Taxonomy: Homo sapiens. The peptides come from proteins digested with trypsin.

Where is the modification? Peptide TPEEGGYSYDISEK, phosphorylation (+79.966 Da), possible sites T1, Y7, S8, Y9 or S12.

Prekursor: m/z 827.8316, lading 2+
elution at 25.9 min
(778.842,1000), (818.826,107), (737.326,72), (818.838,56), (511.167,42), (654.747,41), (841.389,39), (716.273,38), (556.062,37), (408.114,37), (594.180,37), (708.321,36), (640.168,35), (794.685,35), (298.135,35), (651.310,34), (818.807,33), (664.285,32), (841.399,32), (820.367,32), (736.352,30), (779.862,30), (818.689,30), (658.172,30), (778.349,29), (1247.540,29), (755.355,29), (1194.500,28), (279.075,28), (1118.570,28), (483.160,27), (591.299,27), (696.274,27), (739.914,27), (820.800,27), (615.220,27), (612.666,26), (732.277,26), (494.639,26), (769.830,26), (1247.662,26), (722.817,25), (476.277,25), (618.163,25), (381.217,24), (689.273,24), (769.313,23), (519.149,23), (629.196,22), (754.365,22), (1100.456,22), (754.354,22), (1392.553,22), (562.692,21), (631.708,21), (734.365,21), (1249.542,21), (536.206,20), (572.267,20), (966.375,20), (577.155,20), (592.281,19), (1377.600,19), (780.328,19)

The location is T1: T[Phospho]PEEGGYSYDISEK. Judged by b3 at 408.114, b5 at 594.180 and y11 at 1247.540, the fit is to T1 and not to Y7. The evidence from b3 at 408.114, b5 at 594.180 and y7 at 841.399 fits T1 and not S8. Ion(s) b3 at 408.114, b5 at 594.180 and y13++ at 737.326: match for T1, no match for Y9.

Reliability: 99%
Peak identities:
parent-H3PO4++	778.842
parent-H2O++	818.826
y13++	737.326
b3	408.114
b5	594.180
y7	841.399
y6-H2O	736.352
y11	1247.540
b11-H3PO4	1194.500
b2	279.075
y5	591.299
y4	476.277
b4-H2O	519.149
y6	754.365
b9-H3PO4	966.375